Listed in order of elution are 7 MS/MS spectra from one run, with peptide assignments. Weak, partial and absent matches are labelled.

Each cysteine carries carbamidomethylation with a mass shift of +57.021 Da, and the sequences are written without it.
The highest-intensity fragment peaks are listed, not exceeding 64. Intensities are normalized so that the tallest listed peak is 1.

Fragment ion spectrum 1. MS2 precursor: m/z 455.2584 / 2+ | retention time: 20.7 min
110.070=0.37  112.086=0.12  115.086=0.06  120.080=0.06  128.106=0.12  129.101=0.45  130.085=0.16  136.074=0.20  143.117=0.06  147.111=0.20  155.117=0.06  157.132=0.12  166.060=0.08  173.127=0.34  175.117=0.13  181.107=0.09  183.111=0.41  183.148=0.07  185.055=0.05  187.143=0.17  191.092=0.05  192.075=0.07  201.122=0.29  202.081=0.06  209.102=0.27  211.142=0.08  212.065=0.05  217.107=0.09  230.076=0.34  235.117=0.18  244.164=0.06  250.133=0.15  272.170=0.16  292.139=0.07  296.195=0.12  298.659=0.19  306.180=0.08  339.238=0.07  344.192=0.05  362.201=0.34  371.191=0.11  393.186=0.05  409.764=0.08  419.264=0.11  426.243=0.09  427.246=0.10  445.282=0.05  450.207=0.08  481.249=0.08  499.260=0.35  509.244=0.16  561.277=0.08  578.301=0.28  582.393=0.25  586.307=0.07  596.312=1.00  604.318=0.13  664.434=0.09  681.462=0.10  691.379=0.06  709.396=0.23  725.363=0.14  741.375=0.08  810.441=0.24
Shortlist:
- VTLPHGTGK 0.99
Peak labels:
m/z 147.11: y(1)
m/z 362.20: y(4)
m/z 499.26: y(5)
m/z 250.13: y(5)(2+)
m/z 596.31: y(6)
m/z 298.66: y(6)(2+)
m/z 709.40: y(7)
m/z 810.44: y(8)
m/z 201.12: b(2)
m/z 129.10: y(1)-18
m/z 130.09: y(1)-17
m/z 344.19: y(4)-18
m/z 481.25: y(5)-18
m/z 578.30: y(6)-18
m/z 691.38: y(7)-18
m/z 183.11: b(2)-18
m/z 296.20: b(3)-18
m/z 173.13: a(2)
m/z 183.15: int LP-28
m/z 211.14: int LP
m/z 235.12: int PH
m/z 292.14: int PHG
m/z 393.19: int PHGT
m/z 450.21: int PHGTG
m/z 110.07: Imm-H

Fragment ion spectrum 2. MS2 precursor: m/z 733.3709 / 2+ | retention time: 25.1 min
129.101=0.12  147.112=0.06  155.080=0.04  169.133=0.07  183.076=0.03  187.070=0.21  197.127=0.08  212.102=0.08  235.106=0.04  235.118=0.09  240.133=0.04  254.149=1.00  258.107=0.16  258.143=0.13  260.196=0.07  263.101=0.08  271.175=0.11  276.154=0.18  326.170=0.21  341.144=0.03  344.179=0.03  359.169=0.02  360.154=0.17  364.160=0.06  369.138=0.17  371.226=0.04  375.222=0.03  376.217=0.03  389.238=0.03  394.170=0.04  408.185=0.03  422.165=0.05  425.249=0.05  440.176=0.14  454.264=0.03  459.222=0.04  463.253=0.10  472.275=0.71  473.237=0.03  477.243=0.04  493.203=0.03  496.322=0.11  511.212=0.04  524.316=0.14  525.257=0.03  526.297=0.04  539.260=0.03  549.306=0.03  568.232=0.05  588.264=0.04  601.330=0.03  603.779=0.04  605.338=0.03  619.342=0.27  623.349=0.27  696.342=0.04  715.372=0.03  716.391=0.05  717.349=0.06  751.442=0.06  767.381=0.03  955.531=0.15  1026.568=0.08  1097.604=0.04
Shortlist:
- EAGE(-h2o)AAGFKPHELK 0.80
- E(-h2o)AGEAAGFKPHELK 0.05
These differ only in where the modification sits.
Peak labels, assuming the first:
m/z 147.11: y(1)
m/z 260.20: y(2)
m/z 389.24: y(3)
m/z 526.30: y(4)
m/z 623.35: y(5)
m/z 751.44: y(6)
m/z 955.53: y(8)
m/z 1026.57: y(9)
m/z 1097.60: y(10)
m/z 549.31: y(10)(2+)
m/z 258.11: b(3)
m/z 369.14: b(4)
m/z 440.18: b(5)
m/z 511.21: b(6)
m/z 568.23: b(7)
m/z 539.26: b(11)(2+)
m/z 603.78: b(12)(2+)
m/z 129.10: y(1)-18
m/z 371.23: y(3)-18
m/z 605.34: y(5)-18
m/z 183.08: b(2)-18
m/z 422.17: b(5)-18
m/z 493.20: b(6)-18
m/z 341.14: a(4)
m/z 364.16: int PHE
m/z 477.24: int PHEL

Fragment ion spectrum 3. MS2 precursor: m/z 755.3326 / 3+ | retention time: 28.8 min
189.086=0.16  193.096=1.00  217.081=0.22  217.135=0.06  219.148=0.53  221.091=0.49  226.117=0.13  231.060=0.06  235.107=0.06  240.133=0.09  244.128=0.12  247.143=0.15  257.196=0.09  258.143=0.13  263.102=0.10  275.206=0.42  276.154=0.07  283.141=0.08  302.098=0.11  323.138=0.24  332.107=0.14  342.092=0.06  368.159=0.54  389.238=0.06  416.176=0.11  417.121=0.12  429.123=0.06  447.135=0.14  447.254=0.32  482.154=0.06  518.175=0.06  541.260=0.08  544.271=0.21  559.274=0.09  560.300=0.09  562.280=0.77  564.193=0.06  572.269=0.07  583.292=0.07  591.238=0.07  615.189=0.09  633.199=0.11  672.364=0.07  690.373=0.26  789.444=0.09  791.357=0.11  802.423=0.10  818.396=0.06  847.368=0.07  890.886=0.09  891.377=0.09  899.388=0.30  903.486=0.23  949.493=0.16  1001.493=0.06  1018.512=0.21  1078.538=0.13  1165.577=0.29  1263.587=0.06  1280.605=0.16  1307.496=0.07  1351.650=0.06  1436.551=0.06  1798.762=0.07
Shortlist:
- GYFVSEDDADFDNVKN(deam)GDKK 0.99
Peak labels:
m/z 275.21: y(2)
m/z 447.25: y(4)
m/z 562.28: y(5)
m/z 690.37: y(6)
m/z 789.44: y(7)
m/z 903.49: y(8)
m/z 1018.51: y(9)
m/z 1165.58: y(10)
m/z 583.29: y(10)(2+)
m/z 1280.61: y(11)
m/z 1351.65: y(12)
m/z 791.36: y(14)(2+)
m/z 899.39: y(16)(2+)
m/z 221.09: b(2)
m/z 368.16: b(3)
m/z 257.20: y(2)-18
m/z 544.27: y(5)-18
m/z 672.36: y(6)-18
m/z 1001.49: y(9)-17
m/z 1263.59: y(11)-17
m/z 193.10: a(2)
m/z 189.09: int SE-28
m/z 217.08: int SE
m/z 219.15: int FV-28
m/z 231.06: int DD
m/z 235.11: int DF-28
m/z 244.13: int KN(deam)
m/z 247.14: int FV
m/z 263.10: int DF
m/z 302.10: int DDA
m/z 332.11: int SED
m/z 416.18: int KN(deam)GD
m/z 417.12: int DDAD
m/z 447.14: int SEDD

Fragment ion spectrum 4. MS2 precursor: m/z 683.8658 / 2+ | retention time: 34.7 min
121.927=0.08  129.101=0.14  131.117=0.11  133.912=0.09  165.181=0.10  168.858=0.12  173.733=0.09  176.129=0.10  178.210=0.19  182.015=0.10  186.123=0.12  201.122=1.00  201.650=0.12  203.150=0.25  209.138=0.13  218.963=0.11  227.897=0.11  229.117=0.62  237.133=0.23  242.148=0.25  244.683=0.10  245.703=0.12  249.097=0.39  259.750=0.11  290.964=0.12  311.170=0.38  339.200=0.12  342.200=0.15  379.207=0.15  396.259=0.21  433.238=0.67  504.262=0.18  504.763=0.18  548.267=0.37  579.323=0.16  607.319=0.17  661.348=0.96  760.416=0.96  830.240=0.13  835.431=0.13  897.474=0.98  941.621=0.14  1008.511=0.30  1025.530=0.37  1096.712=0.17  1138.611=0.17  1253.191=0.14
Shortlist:
- DIIQHVIDTER(me2) 0.90
Peak labels:
m/z 203.15: y(1)
m/z 433.24: y(3)
m/z 548.27: y(4)
m/z 661.35: y(5)
m/z 760.42: y(6)
m/z 897.47: y(7)
m/z 1025.53: y(8)
m/z 1138.61: y(9)
m/z 229.12: b(2)
m/z 342.20: b(3)
m/z 607.32: b(5)
m/z 186.12: y(1)-17
m/z 1008.51: y(8)-17
m/z 504.26: y(8)-18(2+)
m/z 201.12: a(2)
m/z 579.32: a(5)
m/z 209.14: int HV-28
m/z 237.13: int HV
m/z 242.15: int IQ
m/z 379.21: int IQH
m/z 504.76: y(8)-18(2+)+i

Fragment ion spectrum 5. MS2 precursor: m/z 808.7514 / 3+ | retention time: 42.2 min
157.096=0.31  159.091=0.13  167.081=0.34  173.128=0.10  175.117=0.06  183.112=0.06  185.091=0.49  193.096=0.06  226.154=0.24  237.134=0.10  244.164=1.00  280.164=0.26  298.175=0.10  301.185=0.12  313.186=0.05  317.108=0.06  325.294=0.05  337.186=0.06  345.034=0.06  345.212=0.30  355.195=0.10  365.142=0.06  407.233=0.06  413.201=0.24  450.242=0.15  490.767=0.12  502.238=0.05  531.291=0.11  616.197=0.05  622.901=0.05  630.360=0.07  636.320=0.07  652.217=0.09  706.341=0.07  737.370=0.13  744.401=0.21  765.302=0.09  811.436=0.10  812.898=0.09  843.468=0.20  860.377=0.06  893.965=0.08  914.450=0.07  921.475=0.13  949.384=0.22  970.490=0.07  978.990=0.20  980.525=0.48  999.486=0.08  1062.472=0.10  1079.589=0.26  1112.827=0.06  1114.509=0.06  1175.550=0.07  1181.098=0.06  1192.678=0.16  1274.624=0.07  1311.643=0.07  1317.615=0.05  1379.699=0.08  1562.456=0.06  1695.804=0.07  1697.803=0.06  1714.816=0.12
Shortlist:
- GIPSLN(deam)GYGSGDLLVHVNVWTPK 0.90
Peak labels:
m/z 244.16: y(2)
m/z 345.21: y(3)
m/z 531.29: y(4)
m/z 630.36: y(5)
m/z 744.40: y(6)
m/z 843.47: y(7)
m/z 980.53: y(8)
m/z 490.77: y(8)(2+)
m/z 1079.59: y(9)
m/z 1192.68: y(10)
m/z 811.44: y(15)(2+)
m/z 921.48: y(17)(2+)
m/z 978.99: y(18)(2+)
m/z 355.20: b(4)
m/z 226.15: y(2)-18
m/z 337.19: b(4)-18
m/z 157.10: int PS-28
m/z 167.08: int PS-18
m/z 185.09: int PS
m/z 237.13: int VH
m/z 280.16: int IPS-18
m/z 298.18: int IPS
m/z 313.19: int VNV
m/z 317.11: int GSGD
m/z 365.14: int GYGS
m/z 413.20: int PSLN(deam)
m/z 450.24: int VHVN
m/z 159.09: Imm-W

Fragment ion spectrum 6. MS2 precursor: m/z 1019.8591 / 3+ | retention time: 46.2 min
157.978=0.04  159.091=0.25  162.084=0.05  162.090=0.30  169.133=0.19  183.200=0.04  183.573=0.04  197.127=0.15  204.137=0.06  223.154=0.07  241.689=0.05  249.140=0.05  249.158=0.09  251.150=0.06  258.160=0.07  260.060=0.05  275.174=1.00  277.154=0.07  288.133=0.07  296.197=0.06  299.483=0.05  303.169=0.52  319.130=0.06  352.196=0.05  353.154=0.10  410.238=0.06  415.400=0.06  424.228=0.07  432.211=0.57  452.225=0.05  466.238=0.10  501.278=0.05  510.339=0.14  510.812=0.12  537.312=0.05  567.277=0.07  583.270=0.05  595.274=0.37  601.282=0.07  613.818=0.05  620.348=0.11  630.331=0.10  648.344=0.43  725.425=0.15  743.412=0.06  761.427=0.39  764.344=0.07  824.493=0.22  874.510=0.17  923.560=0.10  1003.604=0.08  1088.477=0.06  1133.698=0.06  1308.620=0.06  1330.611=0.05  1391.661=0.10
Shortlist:
- (+26)-LYEYLEDDKLTWVDDIPVVNTHIIK 0.40
- other 0.60
Peak labels:
m/z 510.34: y(4)
m/z 725.43: y(6)
m/z 824.49: y(7)
m/z 923.56: y(8)
m/z 510.81: y(9)(2+)
m/z 1133.70: y(10)
m/z 303.17: b(2)
m/z 432.21: b(3)
m/z 595.27: b(4)
m/z 1308.62: b(10)
m/z 1391.66: b(11)-18
m/z 275.17: a(2)
m/z 567.28: a(4)
m/z 169.13: int PV-28
m/z 197.13: int PV
m/z 223.15: int HI-28
m/z 249.16: int YL-28
m/z 251.15: int HI
m/z 277.15: int YL
m/z 288.13: int TW
m/z 296.20: int PVV
m/z 352.20: int THI
m/z 353.15: int NTH
m/z 410.24: int PVVN
m/z 452.23: int VNTH
m/z 466.24: int NTHI
m/z 648.34: int PVVNTH
m/z 159.09: Imm-W

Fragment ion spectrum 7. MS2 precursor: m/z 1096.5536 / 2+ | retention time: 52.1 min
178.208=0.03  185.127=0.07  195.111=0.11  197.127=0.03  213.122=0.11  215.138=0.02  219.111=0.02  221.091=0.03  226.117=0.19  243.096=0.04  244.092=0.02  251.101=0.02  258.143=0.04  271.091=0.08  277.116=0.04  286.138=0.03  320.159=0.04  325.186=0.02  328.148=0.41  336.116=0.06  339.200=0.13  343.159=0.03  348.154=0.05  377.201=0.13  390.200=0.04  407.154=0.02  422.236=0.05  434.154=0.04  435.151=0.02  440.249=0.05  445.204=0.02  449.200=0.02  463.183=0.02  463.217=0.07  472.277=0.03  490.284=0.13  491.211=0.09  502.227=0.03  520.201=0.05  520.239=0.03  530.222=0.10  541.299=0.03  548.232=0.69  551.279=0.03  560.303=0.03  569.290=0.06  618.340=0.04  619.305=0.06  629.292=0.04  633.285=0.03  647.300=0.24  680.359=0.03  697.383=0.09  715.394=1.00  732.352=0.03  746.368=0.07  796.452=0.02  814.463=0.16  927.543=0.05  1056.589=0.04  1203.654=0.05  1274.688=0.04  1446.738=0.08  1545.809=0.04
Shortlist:
- (ac)-VADYGVVGDAFEIVPQLTEK 0.90
Peak labels:
m/z 377.20: y(3)
m/z 490.28: y(4)
m/z 618.34: y(5)
m/z 715.39: y(6)
m/z 814.46: y(7)
m/z 927.54: y(8)
m/z 1056.59: y(9)
m/z 1203.65: y(10)
m/z 1274.69: y(11)
m/z 1446.74: y(13)
m/z 1545.81: y(14)
m/z 213.12: b(2)
m/z 328.15: b(3)
m/z 491.21: b(4)
m/z 548.23: b(5)
m/z 647.30: b(6)
m/z 746.37: b(7)
m/z 258.14: y(2)-18
m/z 472.28: y(4)-18
m/z 697.38: y(6)-18
m/z 796.45: y(7)-18
m/z 195.11: b(2)-18
m/z 530.22: b(5)-18
m/z 629.29: b(6)-18
m/z 185.13: a(2)
m/z 463.22: a(4)
m/z 520.24: a(5)
m/z 619.31: a(6)
m/z 197.13: int VP
m/z 215.14: int LT
m/z 219.11: int AF
m/z 221.09: int YG
m/z 226.12: int PQ
m/z 244.09: int GDA
m/z 277.12: int FE
m/z 320.16: int YGV
m/z 325.19: int VPQ
m/z 336.12: int DYG
m/z 339.20: int PQL
m/z 343.16: int VGDA
m/z 348.15: int AFE
m/z 390.20: int FEI
m/z 407.15: int ADYG
m/z 440.25: int PQLT
m/z 463.18: int DAFE
m/z 569.29: int PQLTE

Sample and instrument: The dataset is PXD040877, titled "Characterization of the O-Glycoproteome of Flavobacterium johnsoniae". The sample was taken from Flavobacterium johnsoniae UW101. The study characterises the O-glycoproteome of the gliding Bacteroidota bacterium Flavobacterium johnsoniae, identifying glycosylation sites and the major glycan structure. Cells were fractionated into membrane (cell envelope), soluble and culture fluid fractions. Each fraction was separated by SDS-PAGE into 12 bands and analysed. Cleaved with trypsin. The mass spectrometer was Orbitrap Fusion Lumos.